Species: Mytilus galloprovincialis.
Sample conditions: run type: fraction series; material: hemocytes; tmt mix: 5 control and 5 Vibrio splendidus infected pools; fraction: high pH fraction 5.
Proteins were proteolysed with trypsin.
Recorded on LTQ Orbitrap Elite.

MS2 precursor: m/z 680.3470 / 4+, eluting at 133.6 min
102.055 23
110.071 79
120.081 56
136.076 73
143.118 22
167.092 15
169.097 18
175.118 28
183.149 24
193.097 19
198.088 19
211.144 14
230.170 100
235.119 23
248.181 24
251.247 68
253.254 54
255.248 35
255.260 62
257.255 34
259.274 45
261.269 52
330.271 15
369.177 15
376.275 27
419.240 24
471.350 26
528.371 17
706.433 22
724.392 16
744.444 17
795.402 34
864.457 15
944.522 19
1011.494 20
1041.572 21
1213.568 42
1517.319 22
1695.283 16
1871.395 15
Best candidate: K[+229.1629]LGTDESTFNAIMASQSYEQLR
Chance of being right: 55%
Other candidates: none found
Precursor neutral mass: 2717.359 Da
Fragment annotation:
immonium E	102.06
immonium F	120.08
immonium Y	136.08
y1	175.12
whole tag	230.17
a1	330.27
b2	471.35
b3	528.37
b5	744.44
y6	795.40